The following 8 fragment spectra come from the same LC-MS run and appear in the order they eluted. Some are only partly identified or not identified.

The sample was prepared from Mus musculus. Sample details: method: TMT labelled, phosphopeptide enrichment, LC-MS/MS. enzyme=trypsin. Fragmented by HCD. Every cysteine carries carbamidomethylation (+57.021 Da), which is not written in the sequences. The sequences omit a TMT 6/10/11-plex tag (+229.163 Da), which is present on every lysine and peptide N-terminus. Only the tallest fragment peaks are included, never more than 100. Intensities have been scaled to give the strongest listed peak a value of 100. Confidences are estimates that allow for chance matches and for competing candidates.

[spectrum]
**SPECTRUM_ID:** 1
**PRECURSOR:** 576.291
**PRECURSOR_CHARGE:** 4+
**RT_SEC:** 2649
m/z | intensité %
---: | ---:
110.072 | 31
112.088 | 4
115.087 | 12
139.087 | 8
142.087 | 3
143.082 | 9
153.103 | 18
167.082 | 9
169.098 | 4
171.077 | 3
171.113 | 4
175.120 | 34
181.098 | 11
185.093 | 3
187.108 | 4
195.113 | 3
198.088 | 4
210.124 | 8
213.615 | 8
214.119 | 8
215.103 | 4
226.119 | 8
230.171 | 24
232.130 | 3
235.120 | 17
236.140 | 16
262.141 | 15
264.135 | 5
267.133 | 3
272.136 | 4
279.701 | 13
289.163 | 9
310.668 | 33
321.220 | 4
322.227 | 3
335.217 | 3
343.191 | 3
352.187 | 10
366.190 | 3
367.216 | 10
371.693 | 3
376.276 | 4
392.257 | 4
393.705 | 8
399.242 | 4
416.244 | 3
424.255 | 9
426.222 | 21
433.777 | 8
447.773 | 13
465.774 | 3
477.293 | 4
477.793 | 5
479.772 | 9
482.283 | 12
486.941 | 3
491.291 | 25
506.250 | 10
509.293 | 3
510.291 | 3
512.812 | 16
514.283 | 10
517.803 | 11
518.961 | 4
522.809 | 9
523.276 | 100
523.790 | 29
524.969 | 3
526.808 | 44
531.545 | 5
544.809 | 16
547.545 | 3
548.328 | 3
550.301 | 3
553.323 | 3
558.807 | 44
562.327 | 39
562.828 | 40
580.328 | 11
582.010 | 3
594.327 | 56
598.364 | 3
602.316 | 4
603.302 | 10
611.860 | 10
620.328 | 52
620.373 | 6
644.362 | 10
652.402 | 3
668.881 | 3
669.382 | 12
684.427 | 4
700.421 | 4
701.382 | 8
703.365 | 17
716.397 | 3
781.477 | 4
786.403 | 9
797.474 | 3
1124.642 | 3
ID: RLSM(+15.99)PQSAAVNTT(+79.97)PPHNR - almost certain
PTMs: oxidation on M4 and phosphorylation on T13 | Calculated mass: 2301.1252 Da | From protein: Ral GTPase-activating protein subunit beta (Ralgapb, Q8BQZ4) | Protein positions: 367-384 | Measured neutral mass: 2301.135 Da
Annotated peaks: 523.276 y4, 594.327 b9++, 620.328 y5, 558.807 b8++, 175.120 y1, 310.668 y5++, 110.072 immonium H, 230.171 whole tag, 426.222 y3, 703.365 y6-H3PO4, 235.120 internal PH, 262.141 y4++, 115.087 internal AA-CO, 603.302 y5-NH3, 352.187 y6-H3PO4++, 367.216 b4++, 506.250 y4-NH3, 514.283 b7-H2O++, 289.163 y2, 479.772 b6++, 143.082 internal AA, 214.119 internal VN, 213.615 y3++, 226.119 internal PQ, 112.088 immonium R-NH3, 171.113 internal AV, 272.136 y2-NH3, 195.113 internal PP, 716.397 b4-NH3

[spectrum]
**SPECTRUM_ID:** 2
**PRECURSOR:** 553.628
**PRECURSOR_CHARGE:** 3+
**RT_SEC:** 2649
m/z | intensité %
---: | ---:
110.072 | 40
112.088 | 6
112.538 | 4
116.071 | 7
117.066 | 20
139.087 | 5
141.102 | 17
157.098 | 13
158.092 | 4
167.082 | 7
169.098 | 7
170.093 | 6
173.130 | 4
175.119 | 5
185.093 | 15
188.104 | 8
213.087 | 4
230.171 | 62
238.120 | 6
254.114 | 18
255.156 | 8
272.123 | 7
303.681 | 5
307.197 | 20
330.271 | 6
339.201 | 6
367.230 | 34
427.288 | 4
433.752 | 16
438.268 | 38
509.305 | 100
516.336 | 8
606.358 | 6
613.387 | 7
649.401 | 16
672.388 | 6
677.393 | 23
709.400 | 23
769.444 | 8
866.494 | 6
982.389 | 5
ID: HAAPAPSAKSS(+79.97)P - more likely than not / HAAPAPS(+79.97)AKSSP - less likely / HAAPAPSAKS(+79.97)SP - less likely
Too few site-determining ions to place the modification firmly.
From protein: Dihydropyrimidinase-related protein 1 (Crmp1, P97427) | Protein positions: 512-523 | Measured neutral mass: 1657.862 Da
Annotated peaks (first sequence): 509.305 b3, 230.171 whole tag, 110.072 immonium H, 438.268 b2, 367.230 b1, 677.393 b5, 141.102 internal AP-CO, 649.401 a5, 185.093 y2-H3PO4, 516.336 internal SAK, 255.156 b3++, 272.123 y3-H3PO4, 169.098 internal AP, 116.071 y1, 613.387 internal PSAK, 339.201 b5++, 606.358 b4, 303.681 b4++

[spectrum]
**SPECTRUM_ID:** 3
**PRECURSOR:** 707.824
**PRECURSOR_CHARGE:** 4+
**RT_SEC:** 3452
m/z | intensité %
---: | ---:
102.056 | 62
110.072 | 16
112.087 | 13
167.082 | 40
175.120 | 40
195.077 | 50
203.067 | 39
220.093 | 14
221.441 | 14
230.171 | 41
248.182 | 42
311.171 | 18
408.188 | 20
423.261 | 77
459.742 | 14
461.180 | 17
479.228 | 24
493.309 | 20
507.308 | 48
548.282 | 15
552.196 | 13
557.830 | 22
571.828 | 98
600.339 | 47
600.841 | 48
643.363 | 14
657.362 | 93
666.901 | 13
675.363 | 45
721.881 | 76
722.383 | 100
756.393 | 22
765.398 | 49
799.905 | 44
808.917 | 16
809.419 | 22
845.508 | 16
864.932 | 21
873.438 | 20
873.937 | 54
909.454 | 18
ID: EKEPAEGNESSEAPS(+79.97)PVNAM(+15.99)NS - highly likely
PTMs: phosphorylation on S15 and oxidation on M20 | Calculated mass: 2827.2625 Da | From protein: Neuronal cell adhesion molecule (Nrcam, Q810U4) | Protein positions: 1233-1254 | Measured neutral mass: 2827.267 Da
Annotated peaks: 722.383 b9++ 13C, 571.828 b6++, 657.362 b8++, 423.261 b3++, 721.881 b9++, 102.056 immonium E, 765.398 b10++, 600.841 b7++ 13C, 507.308 b5++, 600.339 b7++, 799.905 b11-H2O++, 230.171 whole tag, 203.067 y2-NH3, 756.393 b10-H2O++, 809.419 b11++ 13C, 873.438 b12++, 311.171 internal PVN, 461.180 internal PS(+79.97)PV, 845.508 b3, 808.917 b11++, 220.093 y2

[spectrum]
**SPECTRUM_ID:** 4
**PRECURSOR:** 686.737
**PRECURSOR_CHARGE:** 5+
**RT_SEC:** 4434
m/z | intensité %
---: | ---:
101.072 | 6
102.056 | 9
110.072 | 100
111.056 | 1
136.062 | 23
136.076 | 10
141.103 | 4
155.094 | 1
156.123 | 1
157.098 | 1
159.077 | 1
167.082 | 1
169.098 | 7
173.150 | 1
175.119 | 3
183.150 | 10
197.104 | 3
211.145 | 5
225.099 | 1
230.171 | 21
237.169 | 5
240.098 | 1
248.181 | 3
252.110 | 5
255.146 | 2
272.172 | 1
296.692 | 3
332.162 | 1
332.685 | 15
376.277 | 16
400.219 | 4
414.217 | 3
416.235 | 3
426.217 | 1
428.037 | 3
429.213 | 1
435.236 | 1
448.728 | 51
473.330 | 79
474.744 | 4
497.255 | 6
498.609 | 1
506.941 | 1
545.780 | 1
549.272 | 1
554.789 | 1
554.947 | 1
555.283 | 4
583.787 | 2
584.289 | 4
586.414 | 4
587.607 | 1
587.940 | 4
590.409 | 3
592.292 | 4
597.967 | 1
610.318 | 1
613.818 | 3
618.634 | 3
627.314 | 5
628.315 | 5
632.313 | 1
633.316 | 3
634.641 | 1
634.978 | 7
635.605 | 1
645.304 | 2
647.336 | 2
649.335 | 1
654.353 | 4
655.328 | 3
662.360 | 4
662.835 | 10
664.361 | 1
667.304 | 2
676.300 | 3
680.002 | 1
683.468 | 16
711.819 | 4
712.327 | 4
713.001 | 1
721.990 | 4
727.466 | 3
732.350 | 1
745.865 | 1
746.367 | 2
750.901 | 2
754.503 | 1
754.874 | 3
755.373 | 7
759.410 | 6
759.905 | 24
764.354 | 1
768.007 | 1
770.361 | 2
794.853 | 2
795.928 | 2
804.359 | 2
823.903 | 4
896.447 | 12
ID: YRDYS(+79.97)PPYAPSHQQYSSSHNAPLPK via the M+1 peak - highly likely
PTMs: phosphorylation on S5 | Calculated mass: 3427.6392 Da | From protein: Zinc finger CCCH domain-containing protein 4 (Zc3h4, Q6ZPZ3) | Protein positions: 155-179 | Measured neutral mass: 3428.649 Da (M+1 peak)
Annotated peaks: 110.072 immonium H, 473.330 y2, 448.728 b5-H3PO4++, 230.171 whole tag, 683.468 y4, 376.277 y1, 332.685 b3++, 896.447 b5-H3PO4, 136.076 immonium Y, 662.835 b9-H3PO4++, 183.150 internal PL-CO, 755.373 b11-H3PO4++ 13C, 169.098 internal AP, 101.072 immonium Q, 497.255 b6-H3PO4++, 252.110 internal HN, 627.314 b8-H3PO4++, 211.145 internal PL, 237.169 y2++, 141.103 internal AP-CO, 712.327 b9++ 13C, 711.819 b9++, 586.414 y3, 676.300 b8++, 754.874 b11-H3PO4++, 197.104 internal SH-CO, 414.217 b4++, 794.853 b11-H2O++, 667.304 b14+++, 647.336 b3-NH3, 754.503 y5, 545.780 b7-H3PO4++, 225.099 internal SH, 332.162 internal PYA, 429.213 internal PPYA, 664.361 b3

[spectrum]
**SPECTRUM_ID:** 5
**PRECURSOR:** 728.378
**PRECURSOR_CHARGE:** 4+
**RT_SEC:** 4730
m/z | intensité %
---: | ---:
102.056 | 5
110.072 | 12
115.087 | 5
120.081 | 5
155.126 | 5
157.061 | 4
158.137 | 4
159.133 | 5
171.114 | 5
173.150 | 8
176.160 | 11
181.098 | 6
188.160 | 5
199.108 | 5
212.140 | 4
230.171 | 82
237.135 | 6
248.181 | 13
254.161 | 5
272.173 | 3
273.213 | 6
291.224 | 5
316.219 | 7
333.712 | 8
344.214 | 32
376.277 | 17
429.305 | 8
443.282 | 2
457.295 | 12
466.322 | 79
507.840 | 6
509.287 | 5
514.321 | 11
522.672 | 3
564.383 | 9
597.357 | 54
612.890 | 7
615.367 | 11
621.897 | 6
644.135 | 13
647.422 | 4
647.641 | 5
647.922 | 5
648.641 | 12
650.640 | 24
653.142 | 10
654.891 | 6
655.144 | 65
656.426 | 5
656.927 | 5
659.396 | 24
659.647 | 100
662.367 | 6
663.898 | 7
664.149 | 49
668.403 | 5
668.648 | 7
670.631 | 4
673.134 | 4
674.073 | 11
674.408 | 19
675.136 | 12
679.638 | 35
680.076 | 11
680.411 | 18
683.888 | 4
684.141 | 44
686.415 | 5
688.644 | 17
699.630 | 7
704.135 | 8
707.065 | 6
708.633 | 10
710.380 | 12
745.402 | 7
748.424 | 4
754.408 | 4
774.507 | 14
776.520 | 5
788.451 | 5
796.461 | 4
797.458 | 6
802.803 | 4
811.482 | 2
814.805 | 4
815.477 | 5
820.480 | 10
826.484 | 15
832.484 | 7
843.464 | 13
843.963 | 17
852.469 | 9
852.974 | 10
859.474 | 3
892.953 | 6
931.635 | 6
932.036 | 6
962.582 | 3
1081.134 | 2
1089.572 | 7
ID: NLGTPTSST(+79.97)PRPS(+79.97)IT(+79.97)PTKK - less likely / NLGT(+79.97)PTSST(+79.97)PRPSIT(+79.97)PTKK - less likely / NLGTPTS(+79.97)ST(+79.97)PRPSIT(+79.97)PTKK - less likely / NLGTPTSS(+79.97)T(+79.97)PRPSIT(+79.97)PTKK - less likely
Too few site-determining ions to place the modification firmly.
Measured neutral mass: 2909.483 Da
Annotated peaks (first sequence): 230.171 whole tag, 466.322 y4++, 597.357 b4-H2O, 344.214 b1, 376.277 y1, 457.295 b2, 615.367 b4, 514.321 b3, 564.383 y6-H3PO4++, 429.305 a2, 745.402 y8++, 316.219 a1, 662.367 b11-H3PO4++, 507.840 y5-H3PO4++, 931.635 y4

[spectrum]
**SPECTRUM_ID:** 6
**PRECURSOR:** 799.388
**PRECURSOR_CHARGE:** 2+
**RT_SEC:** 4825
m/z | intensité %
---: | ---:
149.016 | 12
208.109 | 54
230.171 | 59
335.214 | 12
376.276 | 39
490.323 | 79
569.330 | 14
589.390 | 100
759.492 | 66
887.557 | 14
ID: THEDES(+79.97)VNK via the M+1 peak - less likely / T(+79.97)HEDESVNK via the M+1 peak - less likely
Too few site-determining ions to place the modification firmly.
Measured neutral mass: 1596.761 Da (M+1 peak)
Annotated peaks (first sequence): 589.390 y3, 490.323 y2, 230.171 whole tag, 376.276 y1, 569.330 a3

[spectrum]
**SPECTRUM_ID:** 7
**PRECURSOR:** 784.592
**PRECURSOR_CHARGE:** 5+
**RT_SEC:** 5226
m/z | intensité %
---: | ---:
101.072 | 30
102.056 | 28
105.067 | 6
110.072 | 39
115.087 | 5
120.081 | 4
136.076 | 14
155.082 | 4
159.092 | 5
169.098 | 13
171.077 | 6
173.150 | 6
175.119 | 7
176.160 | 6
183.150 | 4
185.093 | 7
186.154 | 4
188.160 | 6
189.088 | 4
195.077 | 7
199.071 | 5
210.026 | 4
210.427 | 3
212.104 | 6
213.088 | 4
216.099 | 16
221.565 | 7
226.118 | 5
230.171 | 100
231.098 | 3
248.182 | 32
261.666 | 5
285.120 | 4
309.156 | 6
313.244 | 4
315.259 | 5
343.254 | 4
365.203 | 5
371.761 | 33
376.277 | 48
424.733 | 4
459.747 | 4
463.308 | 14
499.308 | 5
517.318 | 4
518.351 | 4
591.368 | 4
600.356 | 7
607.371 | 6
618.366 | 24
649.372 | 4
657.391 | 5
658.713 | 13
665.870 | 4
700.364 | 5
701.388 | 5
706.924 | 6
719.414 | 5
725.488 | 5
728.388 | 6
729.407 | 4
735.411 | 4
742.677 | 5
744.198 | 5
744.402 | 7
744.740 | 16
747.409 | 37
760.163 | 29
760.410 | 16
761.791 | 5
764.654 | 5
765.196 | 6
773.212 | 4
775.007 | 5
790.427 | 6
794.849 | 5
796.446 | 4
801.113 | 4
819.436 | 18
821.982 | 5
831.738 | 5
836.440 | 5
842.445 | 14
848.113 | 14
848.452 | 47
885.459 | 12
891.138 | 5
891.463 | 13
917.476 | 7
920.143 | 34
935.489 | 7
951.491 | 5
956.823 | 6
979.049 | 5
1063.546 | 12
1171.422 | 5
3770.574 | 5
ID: LSSTETSQSQSSHEEFRQEVTGSSAVS(+79.97)PIRK via the M+1 peak - about even / LSSTETSQSQSSHEEFRQEVT(+79.97)GSSAVSPIRK via the M+1 peak - less likely / LSSTETSQSQSSHEEFRQEVTGS(+79.97)SAVSPIRK via the M+1 peak - less likely / LSSTETSQSQSSHEEFRQEVTGSS(+79.97)AVSPIRK via the M+1 peak - less likely
Too few site-determining ions to place the modification firmly.
From protein: Connector enhancer of kinase suppressor of ras 2 (Cnksr2, Q80YA9) | Protein positions: 730-760 | Measured neutral mass: 3917.924 Da (M+1 peak)
Annotated peaks (first sequence): 230.171 whole tag, 376.277 y1, 848.452 b6, 110.072 immonium H, 747.409 b5, 371.761 y4++, 101.072 immonium Q, 102.056 immonium E, 618.366 b4, 1063.546 b8, 600.356 b4-H2O, 935.489 b7, 917.476 b7-H2O, 706.924 y12-H3PO4++, 719.414 a5, 657.391 y11-H3PO4++, 315.259 a1, 499.308 b3-H2O, 725.488 y4-NH3, 120.081 immonium F, 343.254 b1, 517.318 b3

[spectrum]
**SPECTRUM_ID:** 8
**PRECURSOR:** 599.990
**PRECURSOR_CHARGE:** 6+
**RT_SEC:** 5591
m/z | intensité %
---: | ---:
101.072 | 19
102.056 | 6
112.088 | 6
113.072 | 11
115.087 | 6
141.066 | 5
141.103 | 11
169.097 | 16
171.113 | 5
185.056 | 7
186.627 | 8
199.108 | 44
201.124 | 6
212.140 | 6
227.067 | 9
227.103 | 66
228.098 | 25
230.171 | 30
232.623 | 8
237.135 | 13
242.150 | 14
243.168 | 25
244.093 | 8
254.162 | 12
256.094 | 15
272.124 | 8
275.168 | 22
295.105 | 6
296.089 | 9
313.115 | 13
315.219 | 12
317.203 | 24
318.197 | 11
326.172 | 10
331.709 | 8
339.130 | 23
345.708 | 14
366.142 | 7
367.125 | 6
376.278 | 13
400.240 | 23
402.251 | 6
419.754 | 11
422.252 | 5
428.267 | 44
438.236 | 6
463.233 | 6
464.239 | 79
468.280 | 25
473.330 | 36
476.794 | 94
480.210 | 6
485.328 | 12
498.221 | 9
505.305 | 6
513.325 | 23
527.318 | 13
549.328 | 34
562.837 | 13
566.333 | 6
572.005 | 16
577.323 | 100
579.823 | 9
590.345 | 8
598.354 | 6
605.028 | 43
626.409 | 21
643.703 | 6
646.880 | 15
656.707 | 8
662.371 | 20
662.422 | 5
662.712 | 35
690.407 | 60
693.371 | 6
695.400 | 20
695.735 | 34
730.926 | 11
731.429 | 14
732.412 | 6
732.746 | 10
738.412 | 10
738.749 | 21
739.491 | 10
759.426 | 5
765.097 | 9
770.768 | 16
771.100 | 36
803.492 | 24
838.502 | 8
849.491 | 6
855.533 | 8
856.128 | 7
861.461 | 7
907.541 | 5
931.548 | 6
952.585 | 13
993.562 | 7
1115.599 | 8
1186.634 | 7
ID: SM(+15.99)IILQDS(+79.97)APEVGDVPRPAPAATPPERPK via the M+1 peak - almost certain
PTMs: oxidation on M2 and phosphorylation on S8 | Calculated mass: 3592.8730 Da | From protein: SH3 and multiple ankyrin repeat domains protein 3 (Shank3, Q4ACU6) | Protein positions: 890-918 | Measured neutral mass: 3593.896 Da (M+1 peak)
Annotated peaks: 577.323 b3, 476.794 y6++, 464.239 b2, 227.103 internal PE, 690.407 b4, 428.267 y5++, 199.108 internal TP, 605.028 y15+++, 771.100 y20+++ 13C, 473.330 y2, 549.328 a3, 695.735 y18+++ 13C, 230.171 whole tag, 468.280 y6-NH3++, 803.492 b5, 317.203 b1, 400.240 b2-CH4SO, 513.325 b3-CH4SO, 626.409 b4-CH4SO, 738.749 y19+++ 13C, 695.400 y18+++, 662.371 y17+++, 101.072 immonium Q, 572.005 y14+++, 169.097 internal AP, 770.768 y20+++, 646.880 y10++, 731.429 y12++ 13C, 242.150 internal LQ, 527.318 y7++, 376.278 y1, 562.837 y8++, 952.585 y6, 315.219 y3++, 254.162 internal PR, 730.926 y12++, 141.103 internal AP-CO, 419.754 y5-NH3++, 318.197 y6+++, 739.491 b5-CH4SO, 326.172 internal PEV, 738.412 y19+++, 498.221 internal PEVGD, 272.124 internal VGD, 244.093 internal QD, 590.345 internal PRPAPA, 838.502 y5-NH3, 855.533 y5, 1115.599 b8-H3PO4, 1186.634 b9-H3PO4, 931.548 b6, 112.088 immonium R-NH3, 102.056 immonium E, 438.236 internal PAATP, 598.354 y9++, 171.113 internal TP-CO, 422.252 internal PRPA